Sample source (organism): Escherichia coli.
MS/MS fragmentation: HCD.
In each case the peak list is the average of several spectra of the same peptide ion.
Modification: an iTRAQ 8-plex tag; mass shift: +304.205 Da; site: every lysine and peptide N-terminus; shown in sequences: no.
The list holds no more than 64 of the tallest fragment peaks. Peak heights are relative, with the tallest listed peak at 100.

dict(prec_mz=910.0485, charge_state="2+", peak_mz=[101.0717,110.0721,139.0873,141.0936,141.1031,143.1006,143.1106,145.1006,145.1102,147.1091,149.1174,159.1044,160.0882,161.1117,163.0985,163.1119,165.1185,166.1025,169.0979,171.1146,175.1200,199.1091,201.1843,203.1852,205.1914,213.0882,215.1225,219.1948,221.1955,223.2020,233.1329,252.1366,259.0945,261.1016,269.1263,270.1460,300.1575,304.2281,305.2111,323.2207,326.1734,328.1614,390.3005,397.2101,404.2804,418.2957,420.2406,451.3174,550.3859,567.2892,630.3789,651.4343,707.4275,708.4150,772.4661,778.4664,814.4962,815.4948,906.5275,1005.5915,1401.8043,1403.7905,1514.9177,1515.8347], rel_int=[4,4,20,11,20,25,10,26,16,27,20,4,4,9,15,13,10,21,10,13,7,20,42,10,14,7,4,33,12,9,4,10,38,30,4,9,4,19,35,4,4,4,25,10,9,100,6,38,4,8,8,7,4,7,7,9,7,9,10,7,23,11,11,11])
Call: LPDLAVQAQQK
P(correct): 0.99
Mods: only the fixed ones; Elemental formula: C67[13C]14H139N21[15N]2O23; Theoretical neutral mass: 1818.0825 Da; Bond coverage: 7 of 10; Protein's organism: Escherichia coli
Peak assignments: 101.0717 [imm. Q], 300.1575 [DLA internal], 305.2111 [tag ion], 326.1734 [PDL internal], 328.1614 [QAQ internal], 390.3005 [a1], 397.2101 [PDLA internal], 418.2957 [b1], 451.3174 [y1], 630.3789 [b3], 707.4275 [y3], 778.4664 [y4], 814.4962 [b5], 906.5275 [y5], 1005.5915 [y6], 1401.8043 [y10]